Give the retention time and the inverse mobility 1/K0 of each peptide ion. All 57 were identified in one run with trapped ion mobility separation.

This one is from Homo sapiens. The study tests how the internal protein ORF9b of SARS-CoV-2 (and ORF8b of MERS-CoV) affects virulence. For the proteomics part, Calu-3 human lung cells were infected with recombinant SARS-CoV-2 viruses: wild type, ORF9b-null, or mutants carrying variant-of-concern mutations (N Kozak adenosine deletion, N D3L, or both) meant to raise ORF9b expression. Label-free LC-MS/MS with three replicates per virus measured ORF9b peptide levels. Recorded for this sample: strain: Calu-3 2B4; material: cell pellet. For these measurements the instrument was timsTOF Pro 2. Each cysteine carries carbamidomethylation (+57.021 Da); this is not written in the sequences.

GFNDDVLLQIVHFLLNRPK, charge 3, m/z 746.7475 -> 1/K0 0.993, RT 57.3 min
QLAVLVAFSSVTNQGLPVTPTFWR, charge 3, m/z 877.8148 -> 1/K0 1.051, RT 56.4 min
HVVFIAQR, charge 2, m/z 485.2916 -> 1/K0 0.831, RT 17.7 min
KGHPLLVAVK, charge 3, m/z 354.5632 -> 1/K0 0.760, RT 13.7 min
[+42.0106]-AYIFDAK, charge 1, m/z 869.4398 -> 1/K0 1.076, RT 40.7 min
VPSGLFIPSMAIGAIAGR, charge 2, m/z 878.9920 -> 1/K0 1.117, RT 52.2 min
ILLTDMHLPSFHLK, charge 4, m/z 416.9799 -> 1/K0 0.767, RT 43.9 min
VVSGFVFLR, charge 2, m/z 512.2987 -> 1/K0 0.861, RT 41.8 min
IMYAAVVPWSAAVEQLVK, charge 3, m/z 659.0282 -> 1/K0 0.958, RT 54.1 min
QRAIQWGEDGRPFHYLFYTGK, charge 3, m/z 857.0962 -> 1/K0 0.976, RT 41.5 min
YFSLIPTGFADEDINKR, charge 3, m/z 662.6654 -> 1/K0 0.936, RT 44.8 min
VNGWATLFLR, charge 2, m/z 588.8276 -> 1/K0 0.922, RT 47.0 min
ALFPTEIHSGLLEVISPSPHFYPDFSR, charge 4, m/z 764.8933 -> 1/K0 1.024, RT 50.7 min
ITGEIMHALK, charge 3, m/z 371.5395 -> 1/K0 0.726, RT 24.9 min
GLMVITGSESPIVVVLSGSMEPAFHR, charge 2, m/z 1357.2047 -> 1/K0 1.449, RT 53.7 min
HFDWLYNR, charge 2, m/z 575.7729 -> 1/K0 0.910, RT 32.1 min
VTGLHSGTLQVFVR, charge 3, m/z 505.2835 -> 1/K0 0.845, RT 33.2 min
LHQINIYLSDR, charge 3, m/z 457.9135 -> 1/K0 0.758, RT 29.2 min
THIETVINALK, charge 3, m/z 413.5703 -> 1/K0 0.737, RT 31.2 min
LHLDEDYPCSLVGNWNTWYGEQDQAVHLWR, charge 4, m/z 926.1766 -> 1/K0 1.041, RT 49.7 min
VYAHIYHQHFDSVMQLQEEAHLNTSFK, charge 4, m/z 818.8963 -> 1/K0 1.052, RT 37.0 min
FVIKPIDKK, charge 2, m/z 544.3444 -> 1/K0 0.881, RT 16.5 min
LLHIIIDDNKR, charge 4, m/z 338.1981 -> 1/K0 0.719, RT 24.8 min
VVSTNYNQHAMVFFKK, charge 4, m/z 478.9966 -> 1/K0 0.787, RT 27.3 min
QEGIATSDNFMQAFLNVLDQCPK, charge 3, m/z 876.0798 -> 1/K0 1.080, RT 56.9 min
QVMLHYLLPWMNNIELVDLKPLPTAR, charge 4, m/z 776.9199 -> 1/K0 0.991, RT 53.4 min
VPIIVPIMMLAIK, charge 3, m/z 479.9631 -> 1/K0 0.820, RT 56.6 min
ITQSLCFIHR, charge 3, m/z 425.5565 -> 1/K0 0.739, RT 27.6 min
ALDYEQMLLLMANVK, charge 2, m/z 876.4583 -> 1/K0 1.192, RT 53.4 min
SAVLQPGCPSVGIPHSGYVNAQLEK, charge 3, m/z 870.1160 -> 1/K0 1.036, RT 37.2 min
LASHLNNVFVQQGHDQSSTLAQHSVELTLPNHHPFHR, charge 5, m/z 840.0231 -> 1/K0 1.056, RT 34.0 min
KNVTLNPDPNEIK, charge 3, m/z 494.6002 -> 1/K0 0.775, RT 22.2 min
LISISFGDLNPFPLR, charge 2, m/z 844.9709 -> 1/K0 1.105, RT 53.8 min
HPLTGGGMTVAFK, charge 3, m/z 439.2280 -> 1/K0 0.793, RT 26.7 min
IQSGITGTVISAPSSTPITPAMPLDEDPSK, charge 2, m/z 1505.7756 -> 1/K0 1.447, RT 46.3 min
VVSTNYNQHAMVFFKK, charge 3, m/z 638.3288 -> 1/K0 0.892, RT 27.4 min
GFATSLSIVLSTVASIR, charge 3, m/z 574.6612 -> 1/K0 0.906, RT 56.8 min
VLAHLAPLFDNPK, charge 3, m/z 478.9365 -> 1/K0 0.793, RT 36.8 min
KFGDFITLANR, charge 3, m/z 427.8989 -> 1/K0 0.761, RT 36.7 min
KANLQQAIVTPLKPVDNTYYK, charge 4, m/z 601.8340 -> 1/K0 0.932, RT 34.5 min
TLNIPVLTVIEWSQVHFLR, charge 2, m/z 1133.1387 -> 1/K0 1.405, RT 56.4 min
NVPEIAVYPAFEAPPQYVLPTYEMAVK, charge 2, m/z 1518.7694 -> 1/K0 1.490, RT 53.2 min
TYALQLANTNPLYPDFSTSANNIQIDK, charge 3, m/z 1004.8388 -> 1/K0 1.096, RT 48.8 min
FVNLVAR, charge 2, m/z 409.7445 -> 1/K0 0.779, RT 26.7 min
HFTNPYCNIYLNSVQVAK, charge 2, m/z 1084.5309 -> 1/K0 1.238, RT 38.4 min
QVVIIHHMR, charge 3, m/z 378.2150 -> 1/K0 0.719, RT 12.8 min
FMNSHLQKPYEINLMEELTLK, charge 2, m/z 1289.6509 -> 1/K0 1.359, RT 44.2 min
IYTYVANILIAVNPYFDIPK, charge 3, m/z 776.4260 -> 1/K0 1.071, RT 57.1 min
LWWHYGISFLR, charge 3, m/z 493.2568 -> 1/K0 0.805, RT 46.2 min
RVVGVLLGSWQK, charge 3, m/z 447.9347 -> 1/K0 0.792, RT 34.1 min
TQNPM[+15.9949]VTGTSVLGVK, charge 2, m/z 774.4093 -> 1/K0 1.034, RT 29.8 min
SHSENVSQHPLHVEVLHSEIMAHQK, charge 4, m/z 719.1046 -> 1/K0 0.926, RT 22.9 min
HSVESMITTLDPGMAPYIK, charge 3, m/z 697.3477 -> 1/K0 0.969, RT 45.3 min
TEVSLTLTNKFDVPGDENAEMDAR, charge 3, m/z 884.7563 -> 1/K0 0.994, RT 40.6 min
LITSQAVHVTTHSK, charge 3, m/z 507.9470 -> 1/K0 0.820, RT 15.4 min
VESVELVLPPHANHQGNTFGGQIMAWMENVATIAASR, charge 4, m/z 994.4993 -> 1/K0 1.043, RT 54.9 min
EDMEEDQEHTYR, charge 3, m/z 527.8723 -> 1/K0 0.828, RT 13.9 min